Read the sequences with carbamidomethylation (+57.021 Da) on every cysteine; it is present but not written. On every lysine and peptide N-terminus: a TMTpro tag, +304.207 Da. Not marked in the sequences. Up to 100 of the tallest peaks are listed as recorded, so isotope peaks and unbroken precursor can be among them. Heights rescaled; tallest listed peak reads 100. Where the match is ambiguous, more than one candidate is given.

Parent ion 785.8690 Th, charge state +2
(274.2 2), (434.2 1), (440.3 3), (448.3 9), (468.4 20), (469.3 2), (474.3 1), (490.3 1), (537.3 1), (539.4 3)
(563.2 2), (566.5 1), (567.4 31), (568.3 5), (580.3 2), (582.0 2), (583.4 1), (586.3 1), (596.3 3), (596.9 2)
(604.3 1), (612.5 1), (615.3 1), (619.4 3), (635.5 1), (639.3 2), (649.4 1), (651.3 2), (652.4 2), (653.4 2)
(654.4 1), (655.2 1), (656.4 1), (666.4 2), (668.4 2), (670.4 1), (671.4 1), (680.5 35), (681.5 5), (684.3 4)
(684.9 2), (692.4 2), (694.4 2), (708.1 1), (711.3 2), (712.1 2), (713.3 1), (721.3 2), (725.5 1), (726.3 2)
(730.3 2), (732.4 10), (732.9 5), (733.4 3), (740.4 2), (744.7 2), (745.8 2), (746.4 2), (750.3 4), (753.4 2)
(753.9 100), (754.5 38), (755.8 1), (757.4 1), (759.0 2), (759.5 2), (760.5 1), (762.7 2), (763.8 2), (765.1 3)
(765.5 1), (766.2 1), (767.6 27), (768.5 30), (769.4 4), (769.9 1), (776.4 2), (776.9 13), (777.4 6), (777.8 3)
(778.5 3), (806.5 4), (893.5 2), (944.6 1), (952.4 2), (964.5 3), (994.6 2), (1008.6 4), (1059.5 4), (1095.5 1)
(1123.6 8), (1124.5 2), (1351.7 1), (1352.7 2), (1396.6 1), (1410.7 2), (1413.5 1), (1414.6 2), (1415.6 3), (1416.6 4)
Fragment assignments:
- 448.3: y4
- 563.2: y5 +D
- 619.4: b4
- 1008.6: b7 +M(+15.99)LE
- 1123.6: b8 +D
- 776.9: p-18^2+
- 1124.5: b8 iso1
Best match: GAGEM(+15.99)LEDGSER (prob. 90%)
Elemental formula: C56[13C]7H104N16[15N]2O26S
Monoisotopic mass: 1569.7265 Da
Mass error: -2.0 ppm
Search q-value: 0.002
Protein match: Anaphase-promoting complex subunit 16 (ANAPC16, Q96DE5)
Location: 41-52
Protein's organism: Homo sapiens

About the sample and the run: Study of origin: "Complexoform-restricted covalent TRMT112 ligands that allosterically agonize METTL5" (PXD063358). Biological source: Homo sapiens. Sample details: strain: Ramos; material: cells; extract: streptavidin enrichment of probe-labelled proteins (protein-directed ABPP); method: TMT multiplex, MS3, Orbitrap; multiplexed conditions: DMSO or competitors FWG-1A, FWG-1B, FWG-2A, FWG-2B (50 µM, 3 h) followed by alkyne probes FWG-3A, FWG-3B, FWG-4A, FWG-4B (10 µM, 1 h); fraction: 02. Enzymatic digestion was performed using trypsin. The experiment used CID for fragmentation. Fragment tolerance: 0.5 m/z.